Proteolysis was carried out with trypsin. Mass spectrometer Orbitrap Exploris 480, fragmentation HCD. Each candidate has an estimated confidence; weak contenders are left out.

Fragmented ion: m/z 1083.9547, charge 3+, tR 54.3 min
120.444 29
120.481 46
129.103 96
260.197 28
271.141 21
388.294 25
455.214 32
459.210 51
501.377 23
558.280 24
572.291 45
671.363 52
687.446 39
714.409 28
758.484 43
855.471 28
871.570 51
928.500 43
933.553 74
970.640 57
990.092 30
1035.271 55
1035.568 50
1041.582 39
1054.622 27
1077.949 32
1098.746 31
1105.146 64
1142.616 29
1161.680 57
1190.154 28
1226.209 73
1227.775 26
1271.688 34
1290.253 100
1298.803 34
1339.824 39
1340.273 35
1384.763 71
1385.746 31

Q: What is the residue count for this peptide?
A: 29 residues.

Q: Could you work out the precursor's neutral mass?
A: Evaluating 3 × (m/z − 1.00728) gives 3248.842 Da.

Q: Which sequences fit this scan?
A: LSEELVKELTELPVEELAEKVIAGEIKIK
Probability: 99%

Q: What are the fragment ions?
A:
260.197 y(2) +IK
388.294 y(3) +K
501.377 y(4) +I
687.446 y(6) +GE
758.484 y(7) +A
871.570 y(8) +I
970.640 y(9) +V
1098.746 y(10) +K
1227.775 y(11) +E
1298.803 y(12) +A
933.553 y(17)^2
990.092 y(18)^2 +L
1054.622 y(19)^2 +E
1105.146 y(20)^2 +T
1161.680 y(21)^2 +L
1226.209 y(22)^2 +E
1290.253 y(23)^2 +K
459.210 b(4)
572.291 b(5) +L
671.363 b(6) +V
928.500 b(8) +KE
1041.582 b(9) +L
1142.616 b(10) +T
1271.688 b(11) +E
1384.763 b(12) +L
855.471 b(15)^2 +PVE
1190.154 b(21)^2
129.103 y(1)-H2O
1077.949 precursor-H2O^3
455.214 int PVEE